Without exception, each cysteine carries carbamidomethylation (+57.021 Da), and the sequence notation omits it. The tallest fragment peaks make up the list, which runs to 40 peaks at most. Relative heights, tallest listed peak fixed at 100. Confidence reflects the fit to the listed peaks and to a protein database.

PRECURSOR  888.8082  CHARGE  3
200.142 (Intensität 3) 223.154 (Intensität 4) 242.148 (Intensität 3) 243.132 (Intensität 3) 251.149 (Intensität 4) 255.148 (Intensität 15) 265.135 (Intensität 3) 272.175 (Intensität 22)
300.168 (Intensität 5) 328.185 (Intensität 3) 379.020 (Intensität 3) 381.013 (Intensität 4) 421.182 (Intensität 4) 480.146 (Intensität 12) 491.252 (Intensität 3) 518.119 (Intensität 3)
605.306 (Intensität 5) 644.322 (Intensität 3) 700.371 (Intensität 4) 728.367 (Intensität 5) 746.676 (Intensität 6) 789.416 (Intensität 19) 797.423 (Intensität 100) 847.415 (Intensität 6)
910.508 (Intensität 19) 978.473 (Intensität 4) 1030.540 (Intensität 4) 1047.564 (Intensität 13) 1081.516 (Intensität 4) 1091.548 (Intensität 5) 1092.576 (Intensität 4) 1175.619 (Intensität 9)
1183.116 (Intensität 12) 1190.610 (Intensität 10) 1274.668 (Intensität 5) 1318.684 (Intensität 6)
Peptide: WLPAHDALLEMLVQHLPSPAAAQR - highly likely, 90%
Modifications: none | Theoretical neutral mass: 2663.4006 Da | Intensity explained: 60% | Backbone bonds with an ion: 7 of 23
Fragment matches:
- 223.15: int HL-CO
- 243.13: int LE
- 251.15: int HL
- 272.18: a2+
- 300.17: b2+
- 421.18: int PAHD
- 700.37: y7+
- 797.42: y8+
- 910.51: y9+
- 1030.54: y19++
- 1047.56: y10+
- 1175.62: y11+
- 1183.12: y22++

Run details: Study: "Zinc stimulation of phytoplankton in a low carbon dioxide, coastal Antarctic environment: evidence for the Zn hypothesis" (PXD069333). The enzyme used for digestion was trypsin. Analysis was carried out on Orbitrap Fusion.